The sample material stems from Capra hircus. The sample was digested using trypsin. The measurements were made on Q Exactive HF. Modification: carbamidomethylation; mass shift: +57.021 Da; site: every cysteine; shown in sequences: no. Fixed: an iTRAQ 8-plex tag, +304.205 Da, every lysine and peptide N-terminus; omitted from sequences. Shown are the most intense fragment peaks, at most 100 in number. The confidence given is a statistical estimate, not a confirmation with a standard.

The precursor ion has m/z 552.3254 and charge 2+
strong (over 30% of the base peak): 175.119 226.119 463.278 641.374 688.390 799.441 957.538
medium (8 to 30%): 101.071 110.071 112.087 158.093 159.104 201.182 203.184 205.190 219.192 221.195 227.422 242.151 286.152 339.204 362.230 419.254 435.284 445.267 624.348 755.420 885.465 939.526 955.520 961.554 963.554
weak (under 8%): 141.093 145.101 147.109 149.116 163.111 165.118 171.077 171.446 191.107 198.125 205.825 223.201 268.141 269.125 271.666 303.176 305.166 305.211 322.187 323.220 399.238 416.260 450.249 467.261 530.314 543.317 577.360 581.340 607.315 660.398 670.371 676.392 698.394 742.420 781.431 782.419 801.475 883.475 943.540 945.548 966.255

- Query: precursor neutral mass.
  A neutral mass of 1102.636 Da follows from (m/z − 1.00728) × 2.

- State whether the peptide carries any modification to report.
  No modifications to list.

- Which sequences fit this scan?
  GTPQIQR
Estimated confidence: 0.95

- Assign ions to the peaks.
  175.119 -> y1, 303.176 -> y2, 416.260 -> y3, 641.374 -> y5, 742.420 -> y6, 362.230 -> b1, 463.278 -> b2, 688.390 -> b4, 801.475 -> b5, 158.093 -> y1-NH3, 286.152 -> y2-NH3, 399.238 -> y3-NH3, 624.348 -> y5-NH3, 445.267 -> b2-H2O, 670.371 -> b4-H2O, 435.284 -> a2, 660.398 -> a4, 543.317 -> prec-H2O^2+, 339.204 -> internal-PQI, 467.261 -> internal-PQIQ, 101.071 -> imm(Q), 112.087 -> imm(R-NH3), 305.211 -> intact tag

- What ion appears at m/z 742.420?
  The signal at m/z 742.420 corresponds to y6, namely the last 6 residues (TPQIQR), charge 1+.